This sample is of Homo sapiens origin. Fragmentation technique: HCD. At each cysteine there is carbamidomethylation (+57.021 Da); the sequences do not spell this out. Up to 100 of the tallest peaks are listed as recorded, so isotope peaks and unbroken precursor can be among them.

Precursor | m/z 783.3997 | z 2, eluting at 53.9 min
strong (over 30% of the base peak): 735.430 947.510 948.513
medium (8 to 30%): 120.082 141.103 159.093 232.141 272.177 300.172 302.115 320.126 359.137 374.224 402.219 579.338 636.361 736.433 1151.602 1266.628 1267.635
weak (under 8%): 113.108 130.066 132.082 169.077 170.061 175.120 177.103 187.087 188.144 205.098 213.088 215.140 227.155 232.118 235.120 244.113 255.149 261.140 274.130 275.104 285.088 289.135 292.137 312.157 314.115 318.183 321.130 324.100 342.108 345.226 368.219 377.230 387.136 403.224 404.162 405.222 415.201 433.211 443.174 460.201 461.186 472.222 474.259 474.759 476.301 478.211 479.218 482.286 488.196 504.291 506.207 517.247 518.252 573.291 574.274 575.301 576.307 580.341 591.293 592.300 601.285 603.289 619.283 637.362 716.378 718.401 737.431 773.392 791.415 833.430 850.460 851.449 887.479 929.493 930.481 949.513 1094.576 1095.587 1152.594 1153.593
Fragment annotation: y1 175.120; y2 232.141; y3 345.226; y4 482.286; y5 579.338; y6 636.361; y7 735.430; y7^2+ 368.219; y8 850.460; y9 947.510; y9^2+ 474.259; y10 1094.576; y11 1151.602; y11^2+ 576.307; y12 1266.628; b2 300.172; b3 415.201; b4 472.222; y7-NH3 718.401; y8-NH3 833.430; y9-H2O 929.493; y9-NH3 930.481; b5-H2O 601.285; a2 272.177; int(GF-CO) 177.103; int(GF) 205.098; int(PD) 213.088; int(PH) 235.120; int(WD) 302.115; int(PDV) 312.157; int(DGF) 320.126; int(WDG) 359.137; int(WDGF) 506.207; int(PDVGPH) 603.289; imm F 120.082; imm W 159.093; int(DGF) isotope 321.130; y9^2+ isotope 474.759; y5 isotope 580.341; y6 isotope 637.362; y7 isotope 736.433; y7 2nd isotope 737.431; y9 isotope 948.513; y9 2nd isotope 949.513; y10 isotope 1095.587; y12 isotope 1267.635
Top hit: IWDGFPDVGPHIGR (confidence 99%)
Elemental formula: C73H104N20O19
Monoisotopic mass: 1564.7787 Da
Error: +3.9 ppm
Protein's organism: Homo sapiens
Precursor neutral mass: 1564.785 Da
Residues the ladder does not order: I1-W2